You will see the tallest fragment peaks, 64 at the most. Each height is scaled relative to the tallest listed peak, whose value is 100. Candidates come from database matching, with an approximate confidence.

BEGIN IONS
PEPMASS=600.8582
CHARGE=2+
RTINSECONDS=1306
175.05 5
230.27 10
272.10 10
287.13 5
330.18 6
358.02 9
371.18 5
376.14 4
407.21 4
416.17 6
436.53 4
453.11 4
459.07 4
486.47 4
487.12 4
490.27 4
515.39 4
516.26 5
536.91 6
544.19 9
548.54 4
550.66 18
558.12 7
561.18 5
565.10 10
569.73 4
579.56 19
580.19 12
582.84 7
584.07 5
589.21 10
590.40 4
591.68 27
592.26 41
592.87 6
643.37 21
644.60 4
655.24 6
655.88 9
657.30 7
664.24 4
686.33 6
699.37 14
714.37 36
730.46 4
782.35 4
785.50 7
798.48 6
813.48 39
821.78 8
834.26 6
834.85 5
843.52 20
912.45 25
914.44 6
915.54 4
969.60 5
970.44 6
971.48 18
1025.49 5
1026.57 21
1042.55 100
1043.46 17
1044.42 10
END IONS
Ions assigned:
- y1 +R, 175.05
- y4 +VVN, 487.12
- y6 +VA, 657.30
- y7 +W, 843.52
- y8 +A, 914.44
- b1 +[TMT6plex]-G, 287.13
- b2 +A, 358.02
- b3 +W, 544.19
- b4 +V, 643.37
- b5 +A, 714.37
- b6 +V, 813.48
- b7 +V, 912.45
- b8 +N, 1026.57
- y2-NH3, 272.10
- y3-NH3, 371.18
- a2, 330.18
- a3, 516.26
- a5, 686.33
- precursor-H2O^2, 592.26
- y8 13C, 915.54
Proposed peptide: [TMT6plex]-GAWVAVVNR, 99%
PTMs: a TMT 6/10/11-plex tag on the N-terminus
Molecular formula: C52[13C]4H90N15[15N]O13
Calculated monoisotopic mass: 1199.6978 Da
Bonds covered: 8 of 8
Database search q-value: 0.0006
Protein: Outer membrane protein assembly factor BamD (bamD, P0AC04)
Position in protein: 189-197
Protein's organism: Escherichia coli
Measured neutral mass: 1199.702 Da

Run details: Organism: Escherichia coli. Experimental condition: strain: DH5-alpha; material: cell lysate digest; medium: LB broth. Digestion was done with trypsin. The instrument in this experiment was Orbitrap Fusion; ions were fragmented by CID. Expect fragment mass errors of up to 0.5 m/z.